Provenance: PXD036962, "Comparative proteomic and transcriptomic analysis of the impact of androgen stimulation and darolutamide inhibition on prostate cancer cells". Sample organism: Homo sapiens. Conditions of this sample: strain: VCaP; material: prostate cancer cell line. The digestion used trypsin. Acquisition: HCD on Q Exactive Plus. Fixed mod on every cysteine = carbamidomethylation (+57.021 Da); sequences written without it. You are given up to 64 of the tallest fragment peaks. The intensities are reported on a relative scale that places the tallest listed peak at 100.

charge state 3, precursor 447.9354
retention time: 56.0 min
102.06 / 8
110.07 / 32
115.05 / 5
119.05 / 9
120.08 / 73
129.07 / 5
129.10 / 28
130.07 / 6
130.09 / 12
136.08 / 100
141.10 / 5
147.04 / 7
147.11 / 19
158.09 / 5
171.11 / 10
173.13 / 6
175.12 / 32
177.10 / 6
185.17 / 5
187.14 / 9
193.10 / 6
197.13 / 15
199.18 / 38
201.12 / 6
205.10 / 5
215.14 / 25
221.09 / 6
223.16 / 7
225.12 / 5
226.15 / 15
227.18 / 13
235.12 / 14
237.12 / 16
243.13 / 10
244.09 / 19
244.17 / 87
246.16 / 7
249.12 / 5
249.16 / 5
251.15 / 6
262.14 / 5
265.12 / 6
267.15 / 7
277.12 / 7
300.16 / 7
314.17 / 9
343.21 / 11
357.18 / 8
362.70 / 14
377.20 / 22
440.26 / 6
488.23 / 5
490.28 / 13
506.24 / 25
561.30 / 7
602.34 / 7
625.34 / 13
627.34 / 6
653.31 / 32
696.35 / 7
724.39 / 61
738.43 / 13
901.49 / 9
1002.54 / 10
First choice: ILITYINAHGVK [firm]
Modifications: none
Monoisotopic mass: 1340.7816 Da
Matched intensity: 29%
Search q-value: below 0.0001
Protein's organism: Homo sapiens
Precursor neutral mass: 1340.784 Da
Order not fixed by the main ion series: N7-A8, H9-V11
Peaks accounted for: 147.11 y1, 440.26 y4, 625.34 y6, 738.43 y7, 901.49 y8, 1002.54 y9, 227.18 b2, 129.10 y1-H2O, 130.09 y1-NH3, 199.18 a2, 110.07 H immonium, 136.08 Y immonium
Apparently also in the isolation window: YGGELVPHFPAR [z=3] - 175.12 y1, 221.09 b2, 246.16 y2, 343.21 y3, 490.28 y4, 627.34 y5, 724.39 y6